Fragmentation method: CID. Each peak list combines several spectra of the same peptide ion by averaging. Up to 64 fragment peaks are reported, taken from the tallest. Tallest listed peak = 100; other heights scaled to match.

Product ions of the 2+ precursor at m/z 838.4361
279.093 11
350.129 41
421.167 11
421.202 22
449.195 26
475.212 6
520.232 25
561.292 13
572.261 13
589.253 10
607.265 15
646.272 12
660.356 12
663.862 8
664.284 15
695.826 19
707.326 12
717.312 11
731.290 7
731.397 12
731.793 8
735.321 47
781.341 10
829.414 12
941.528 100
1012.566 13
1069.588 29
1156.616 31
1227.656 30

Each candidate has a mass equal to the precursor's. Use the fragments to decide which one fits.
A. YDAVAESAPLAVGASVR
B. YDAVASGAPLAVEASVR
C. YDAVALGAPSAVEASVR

Answer: B

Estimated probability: 0.99
Marked peaks: 279.093 b2 | 350.129 b3 | 421.202 a4 | 449.195 b4 | 520.232 b5 | 561.292 y5 | 589.253 b6-H2O | 607.265 b6 | 646.272 b7-H2O | 660.356 y6 | 663.862 y14++ | 664.284 b7 | 707.326 a8 | 717.312 b8-H2O | 731.397 y7 | 735.321 b8 | 829.414 parent-H2O++ | 941.528 y9 | 1012.566 y10 | 1069.588 y11 | 1156.616 y12 | 1227.656 y13